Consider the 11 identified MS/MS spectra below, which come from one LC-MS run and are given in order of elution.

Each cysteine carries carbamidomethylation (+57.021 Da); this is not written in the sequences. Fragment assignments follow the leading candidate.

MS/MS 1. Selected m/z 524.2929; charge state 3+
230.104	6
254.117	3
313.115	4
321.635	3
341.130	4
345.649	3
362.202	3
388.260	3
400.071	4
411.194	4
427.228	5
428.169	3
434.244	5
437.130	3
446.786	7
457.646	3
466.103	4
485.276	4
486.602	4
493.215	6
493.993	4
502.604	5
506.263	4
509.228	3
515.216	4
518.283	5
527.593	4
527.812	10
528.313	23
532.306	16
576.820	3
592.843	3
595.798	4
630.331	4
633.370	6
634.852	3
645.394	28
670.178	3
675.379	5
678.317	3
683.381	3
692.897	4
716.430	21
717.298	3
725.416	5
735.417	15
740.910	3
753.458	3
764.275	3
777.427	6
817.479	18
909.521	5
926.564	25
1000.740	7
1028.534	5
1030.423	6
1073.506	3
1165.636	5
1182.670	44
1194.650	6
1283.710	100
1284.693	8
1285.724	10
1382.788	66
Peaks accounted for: y8 926.564 | y9++ 527.812 | y10 1182.670 | y11 1283.710 | y12 1382.788 | y13++ 735.417 | y8-NH3 909.521 | y10-NH3 1165.636 | y12-NH3++ 683.381 | precursor-H2O+++ 518.283
First choice: TSVTQQPTIAVNRR
Match probability: 0.90
Calculated mass: 1569.8587 Da; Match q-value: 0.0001; Order taken from the database: P7-R14

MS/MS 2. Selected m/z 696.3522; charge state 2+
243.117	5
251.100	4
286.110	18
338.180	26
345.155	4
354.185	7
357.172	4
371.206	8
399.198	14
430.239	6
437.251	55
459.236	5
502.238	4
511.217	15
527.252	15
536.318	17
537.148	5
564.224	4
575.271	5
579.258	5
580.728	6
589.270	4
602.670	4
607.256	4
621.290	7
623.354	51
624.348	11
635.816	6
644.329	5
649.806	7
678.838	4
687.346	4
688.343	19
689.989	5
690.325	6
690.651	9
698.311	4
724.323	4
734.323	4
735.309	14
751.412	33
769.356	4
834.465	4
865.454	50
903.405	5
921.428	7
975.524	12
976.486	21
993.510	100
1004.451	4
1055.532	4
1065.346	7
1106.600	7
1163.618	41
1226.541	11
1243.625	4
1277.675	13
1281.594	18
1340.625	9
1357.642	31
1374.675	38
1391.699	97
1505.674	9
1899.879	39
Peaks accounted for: y2 338.180 | y3 437.251 | y4 536.318 | y5 623.354 | y6 751.412 | y7 865.454 | y8 993.510 | y9 1106.600 | y10 1163.618 | y11 1277.675 | b3 286.110 | b4 399.198 | b5 527.252 | b7 769.356 | y8-NH3 976.486 | a4 371.206 | precursor-H2O++ 687.346 | precursor 1391.699
First choice: NNGLQNQSVVYR
Match probability: 0.99
Calculated mass: 1390.6953 Da; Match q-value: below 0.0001; Order taken from the database: Y11-R12

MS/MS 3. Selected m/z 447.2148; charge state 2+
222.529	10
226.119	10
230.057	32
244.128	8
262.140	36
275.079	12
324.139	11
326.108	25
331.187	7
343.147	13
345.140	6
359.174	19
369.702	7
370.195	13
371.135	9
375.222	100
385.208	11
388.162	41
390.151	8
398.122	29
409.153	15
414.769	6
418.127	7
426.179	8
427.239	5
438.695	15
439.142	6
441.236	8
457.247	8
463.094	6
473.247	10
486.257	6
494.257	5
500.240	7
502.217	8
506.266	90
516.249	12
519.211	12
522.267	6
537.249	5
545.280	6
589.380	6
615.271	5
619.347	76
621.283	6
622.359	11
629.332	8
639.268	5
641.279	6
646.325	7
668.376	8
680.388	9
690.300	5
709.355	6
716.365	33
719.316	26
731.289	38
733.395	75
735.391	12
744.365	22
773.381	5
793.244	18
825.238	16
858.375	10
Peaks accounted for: y2 262.140 | y3 375.222 | y4 506.266 | y5 619.347 | y6 733.395 | b2 275.079 | b3 388.162 | b4 519.211 | y2-H2O 244.128 | y6-NH3 716.365 | b3-NH3 371.135 | b5-NH3 615.271 | precursor-NH3++ 438.695 | int NLM 359.174
First choice: CNLMLDK
Match probability: 0.99
Calculated mass: 892.4147 Da; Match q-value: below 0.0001; Protein's organism: Flavobacterium johnsoniae; Order taken from the database: D6-K7

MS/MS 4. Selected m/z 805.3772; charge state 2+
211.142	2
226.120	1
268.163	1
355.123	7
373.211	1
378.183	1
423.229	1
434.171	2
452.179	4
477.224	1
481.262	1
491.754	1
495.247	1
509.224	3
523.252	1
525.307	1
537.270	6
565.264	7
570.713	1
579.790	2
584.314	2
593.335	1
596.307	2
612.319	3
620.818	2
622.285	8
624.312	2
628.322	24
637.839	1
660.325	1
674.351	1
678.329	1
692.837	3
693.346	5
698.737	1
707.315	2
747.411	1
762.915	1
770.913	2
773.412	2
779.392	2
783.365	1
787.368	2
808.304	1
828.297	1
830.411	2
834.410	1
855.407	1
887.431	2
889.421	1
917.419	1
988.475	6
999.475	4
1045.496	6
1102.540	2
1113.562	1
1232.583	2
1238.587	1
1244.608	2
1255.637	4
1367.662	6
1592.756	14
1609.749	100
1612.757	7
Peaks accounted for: y3 378.183 | y4 509.224 | y6 693.346 | y7 830.411 | y8 887.431 | y9 988.475 | y10 1045.496 | y10++ 523.252 | y11++ 579.790 | y12 1255.637 | y12++ 628.322 | b3 355.123 | b4 452.179 | b5 565.264 | b6 622.285 | b9 917.419 | b12 1232.583 | b4-H2O 434.171 | a5 537.270 | a9 889.421 | precursor 1609.749
First choice: [Gln->pyro-Glu]-QDQPLGTGHAIMCAK
Match probability: 0.99
Calculated mass: 1608.7388 Da; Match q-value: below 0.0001; Protein's organism: Flavobacterium johnsoniae; Order taken from the database: Q1-Q3, A10-I11, C13-K15
Likely also present: GPNVMLGYYKDPEK [z=2] - y3 373.211 | b6 612.319 | y6 779.392 | b11 1238.587

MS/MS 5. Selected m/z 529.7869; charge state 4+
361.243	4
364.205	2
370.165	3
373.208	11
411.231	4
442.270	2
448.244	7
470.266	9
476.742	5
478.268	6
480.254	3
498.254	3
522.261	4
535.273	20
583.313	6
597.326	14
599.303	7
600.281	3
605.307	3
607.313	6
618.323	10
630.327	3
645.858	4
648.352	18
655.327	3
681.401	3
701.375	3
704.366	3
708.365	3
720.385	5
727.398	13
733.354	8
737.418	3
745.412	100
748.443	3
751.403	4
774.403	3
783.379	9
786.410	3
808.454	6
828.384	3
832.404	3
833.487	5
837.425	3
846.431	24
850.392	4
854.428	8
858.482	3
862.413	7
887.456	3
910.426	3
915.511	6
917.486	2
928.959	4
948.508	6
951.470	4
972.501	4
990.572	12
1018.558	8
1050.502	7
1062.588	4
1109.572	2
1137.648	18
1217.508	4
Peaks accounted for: y3 411.231 | y4 498.254 | y5 597.326 | y7 783.379 | y8 854.428 | y9 951.470 | b10 1018.558 | b11++ 583.313 | y4-H2O 480.254 | y6-H2O 708.365 | b9-H2O 887.456 | b15-H2O++ 751.403 | a10 990.572
First choice: HLSDGKPLGIFPAGEVSTYK
Match probability: 0.90
Calculated mass: 2115.1001 Da; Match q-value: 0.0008; Order taken from the database: H1-I10, G14-E15, T18-K20

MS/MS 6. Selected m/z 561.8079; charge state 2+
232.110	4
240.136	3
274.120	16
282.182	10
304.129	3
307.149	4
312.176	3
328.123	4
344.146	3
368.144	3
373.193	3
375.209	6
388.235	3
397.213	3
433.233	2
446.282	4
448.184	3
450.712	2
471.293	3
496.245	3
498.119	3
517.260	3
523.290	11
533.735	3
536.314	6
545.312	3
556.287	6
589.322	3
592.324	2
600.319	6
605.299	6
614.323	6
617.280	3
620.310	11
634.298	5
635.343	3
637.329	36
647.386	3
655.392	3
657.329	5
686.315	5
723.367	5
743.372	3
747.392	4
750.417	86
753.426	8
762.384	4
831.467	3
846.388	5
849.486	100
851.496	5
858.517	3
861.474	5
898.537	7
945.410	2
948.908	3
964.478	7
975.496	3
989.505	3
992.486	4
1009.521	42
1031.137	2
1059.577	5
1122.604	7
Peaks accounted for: y5 523.290 | y6 637.329 | y7 750.417 | y8 849.486 | y9 1009.521 | b2 274.120 | b3 373.193 | b5 600.319 | b6 747.392 | y6-NH3 620.310 | y8-H2O 831.467 | y9-NH3 992.486 | precursor 1122.604
First choice: ICVLNFASAK
Match probability: 0.99
Calculated mass: 1121.5903 Da; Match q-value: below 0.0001; Protein's organism: Flavobacterium johnsoniae; Order taken from the database: A7-K10

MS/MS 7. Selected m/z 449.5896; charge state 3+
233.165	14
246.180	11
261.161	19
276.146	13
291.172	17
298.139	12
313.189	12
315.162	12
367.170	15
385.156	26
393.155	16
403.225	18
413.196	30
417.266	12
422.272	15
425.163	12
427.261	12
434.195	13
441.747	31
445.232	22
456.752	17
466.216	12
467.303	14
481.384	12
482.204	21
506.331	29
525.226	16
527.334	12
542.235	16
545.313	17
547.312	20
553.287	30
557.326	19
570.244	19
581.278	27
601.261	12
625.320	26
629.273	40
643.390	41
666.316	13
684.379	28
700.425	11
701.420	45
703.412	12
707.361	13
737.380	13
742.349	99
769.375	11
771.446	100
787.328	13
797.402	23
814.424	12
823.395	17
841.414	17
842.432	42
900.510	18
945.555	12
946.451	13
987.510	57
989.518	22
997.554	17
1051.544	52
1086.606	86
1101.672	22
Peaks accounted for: y2 246.180 | y4 506.331 | y5 643.390 | y6 700.425 | y7 771.446 | y8 900.510 | y9 987.510 | y10 1086.606 | b2 261.161 | b8 841.414 | y8-H2O++ 441.747 | b8-H2O 823.395 | a2 233.165
First choice: FLVSEAGHFLVK
Match probability: 0.99
Calculated mass: 1345.7394 Da; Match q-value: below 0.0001; Protein's organism: Flavobacterium johnsoniae; Order taken from the database: F1-L2, F9-L10, V11-K12

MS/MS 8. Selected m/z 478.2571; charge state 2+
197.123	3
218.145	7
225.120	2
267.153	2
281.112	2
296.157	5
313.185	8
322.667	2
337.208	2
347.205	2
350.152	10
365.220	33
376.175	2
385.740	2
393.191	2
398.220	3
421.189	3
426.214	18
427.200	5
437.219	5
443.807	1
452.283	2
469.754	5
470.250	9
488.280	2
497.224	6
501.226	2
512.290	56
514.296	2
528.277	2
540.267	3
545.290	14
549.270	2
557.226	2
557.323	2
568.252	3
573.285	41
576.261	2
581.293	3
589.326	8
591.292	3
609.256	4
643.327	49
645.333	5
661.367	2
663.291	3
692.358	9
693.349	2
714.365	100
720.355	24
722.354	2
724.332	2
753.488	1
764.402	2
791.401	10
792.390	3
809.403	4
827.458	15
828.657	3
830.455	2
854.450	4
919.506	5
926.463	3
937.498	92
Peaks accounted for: y3 365.220 | y4 512.290 | y5 643.327 | y6 714.365 | y7 827.458 | b3 313.185 | b5 591.292 | b7 809.403 | b2-NH3 225.120 | b3-NH3 296.157 | b4-H2O 426.214 | b4-NH3 427.200 | b5-H2O 573.285 | b6-H2O 720.355 | b7-H2O 791.401 | b7-NH3 792.390 | int AMF 350.152 | int AMFF 497.224
First choice: QLAMFFAK
Match probability: 0.99
Calculated mass: 954.4997 Da; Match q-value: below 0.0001; Protein's organism: Flavobacterium johnsoniae; Order taken from the database: F6-A7

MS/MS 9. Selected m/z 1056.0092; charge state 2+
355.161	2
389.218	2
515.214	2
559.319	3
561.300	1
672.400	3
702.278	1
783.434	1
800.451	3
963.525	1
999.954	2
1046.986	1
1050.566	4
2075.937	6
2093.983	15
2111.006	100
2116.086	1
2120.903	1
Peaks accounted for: y3 389.218 | y5 559.319 | y6 672.400 | y7 800.451 | y8 963.525 | y9 1050.566 | y7-NH3 783.434 | precursor-NH3++ 1046.986
First choice: LGDNNGFGGEVSYQLGLNQK selected as M+1
Match probability: 0.90
Calculated mass: 2109.0127 Da; Order taken from the database: L1-V11, G16-L17, N18-K20

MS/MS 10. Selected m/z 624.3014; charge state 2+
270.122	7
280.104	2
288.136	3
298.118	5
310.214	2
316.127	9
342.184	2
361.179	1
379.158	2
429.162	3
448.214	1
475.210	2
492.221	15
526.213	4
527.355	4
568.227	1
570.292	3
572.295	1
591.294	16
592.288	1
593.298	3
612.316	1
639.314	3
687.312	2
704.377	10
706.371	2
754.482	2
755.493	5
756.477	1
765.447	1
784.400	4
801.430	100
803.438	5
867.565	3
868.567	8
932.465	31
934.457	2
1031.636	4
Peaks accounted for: y3 361.179 | y4 492.221 | y5 591.294 | y6 704.377 | y7 801.430 | y8 932.465 | b2 316.127 | y7-NH3 784.400 | b2-H2O 298.118 | b3-H2O 429.162 | b4-H2O 526.213 | a2 288.136 | int MPL 342.184 | int PLVME 570.292
First choice: EWMPLVMEGR
Match probability: 0.99
Calculated mass: 1246.5839 Da; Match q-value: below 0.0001; Protein's organism: Flavobacterium johnsoniae; Order taken from the database: E1-W2, E8-R10
Likely also present: TNYLNIPVLAK [z=2] - b3 379.158 | y5 527.355 | y7 754.482 | y8 867.565

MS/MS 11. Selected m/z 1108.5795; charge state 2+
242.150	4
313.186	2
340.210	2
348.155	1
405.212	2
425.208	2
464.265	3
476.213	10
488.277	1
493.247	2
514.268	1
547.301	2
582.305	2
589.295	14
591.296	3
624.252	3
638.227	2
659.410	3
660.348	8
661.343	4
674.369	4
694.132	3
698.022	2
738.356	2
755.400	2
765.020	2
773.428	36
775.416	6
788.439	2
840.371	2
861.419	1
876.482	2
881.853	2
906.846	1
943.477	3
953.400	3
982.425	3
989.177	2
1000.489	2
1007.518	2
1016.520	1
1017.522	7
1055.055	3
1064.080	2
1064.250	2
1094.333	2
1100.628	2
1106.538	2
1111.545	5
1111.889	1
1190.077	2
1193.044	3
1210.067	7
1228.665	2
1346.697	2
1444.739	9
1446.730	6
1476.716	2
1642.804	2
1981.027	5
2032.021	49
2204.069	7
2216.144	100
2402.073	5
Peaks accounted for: y6 659.410 | y7 788.439 | y12 1346.697 | y18 2032.021 | y18++ 1016.520 | b6 660.348 | b7 773.428 | y18-H2O++ 1007.518 | b5-H2O 514.268 | b7-H2O 755.400 | precursor 2216.144 | int PSY 348.155 | int YQI 405.212 | int PSYQ 476.213
First choice: AIPSYQIPQIDDSELTANLK
Match probability: 0.90
Calculated mass: 2215.1372 Da; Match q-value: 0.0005; Protein's organism: Flavobacterium johnsoniae; Order taken from the database: A1-I2, P3-Q6, Q9-S13, L15-K20

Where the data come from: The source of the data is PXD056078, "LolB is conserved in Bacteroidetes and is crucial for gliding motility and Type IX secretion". Taxon: Flavobacterium johnsoniae. The proteins were cleaved with trypsin. Data acquired on timsTOF Pro.